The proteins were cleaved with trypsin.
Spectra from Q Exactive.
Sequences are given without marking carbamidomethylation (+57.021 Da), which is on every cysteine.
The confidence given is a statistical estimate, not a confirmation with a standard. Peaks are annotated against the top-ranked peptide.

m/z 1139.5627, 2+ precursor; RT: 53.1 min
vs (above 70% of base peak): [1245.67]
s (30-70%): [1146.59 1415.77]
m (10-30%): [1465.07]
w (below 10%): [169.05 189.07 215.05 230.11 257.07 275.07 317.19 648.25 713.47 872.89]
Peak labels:
mz,ion
230.11,b2
317.19,y3
713.47,y7
1146.59,y11
1245.67,y12
1415.77,y14
Ranked matches:
- TQVESSCAGIVSCADILAVAAR [85%]
Modifications: only the fixed ones | Molecular formula: C93H160N28O34S2 | Monoisotopic mass: 2277.1093 Da | Error: +0.7 ppm | Explained intensity: 87% | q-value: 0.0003 | Precursor neutral mass: 2277.111 Da